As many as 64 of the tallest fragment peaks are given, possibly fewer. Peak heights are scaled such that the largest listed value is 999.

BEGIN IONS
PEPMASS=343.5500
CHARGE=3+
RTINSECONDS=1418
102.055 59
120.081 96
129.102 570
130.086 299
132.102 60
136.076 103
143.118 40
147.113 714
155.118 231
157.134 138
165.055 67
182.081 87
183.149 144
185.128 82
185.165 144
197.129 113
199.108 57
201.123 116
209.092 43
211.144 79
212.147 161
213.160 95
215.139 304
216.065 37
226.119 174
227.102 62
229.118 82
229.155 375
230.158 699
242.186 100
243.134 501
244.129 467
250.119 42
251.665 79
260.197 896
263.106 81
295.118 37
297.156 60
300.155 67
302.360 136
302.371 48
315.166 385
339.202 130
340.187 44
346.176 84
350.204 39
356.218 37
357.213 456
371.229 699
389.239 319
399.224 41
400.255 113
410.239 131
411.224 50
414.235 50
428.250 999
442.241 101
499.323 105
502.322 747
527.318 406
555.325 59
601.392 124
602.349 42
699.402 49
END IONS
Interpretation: KDIAVLEIK
How sure: 99%
Mods: none; Elemental formula: C47H85N11O14; Explained intensity: 72%; Cleavages seen: 7 of 8; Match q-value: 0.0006; Neutral mass: 1027.628 Da; Residues whose order the peaks leave open: K1-D2
Peak annotations: 147.113 [y1], 260.197 [y2], 389.239 [y3], 502.322 [y4], 251.665 [y4^2], 601.392 [y5], 244.129 [b2], 357.213 [b3], 428.250 [b4], 527.318 [b5], 129.102 [y1-H2O], 130.086 [y1-NH3], 242.186 [y2-H2O], 371.229 [y3-H2O], 226.119 [b2-H2O], 227.102 [b2-NH3], 339.202 [b3-H2O], 340.187 [b3-NH3], 410.239 [b4-H2O], 411.224 [b4-NH3], 400.255 [a4], 499.323 [a5], 157.134 [int. IA-CO], 185.128 [int. IA], 185.165 [int. VL-CO], 201.123 [int. DI-CO], 213.160 [int. VL], 215.139 [int. LE-CO], 229.118 [int. DI], 243.134 [int. LE], 300.155 [int. DIA], 356.218 [int. LEI], 399.224 [int. DIAV], 102.055 [immonium E]

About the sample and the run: The sample was prepared from Legionella pneumophila. The digesting enzyme was trypsin. Fragment spectra were generated by HCD and measured on Q Exactive.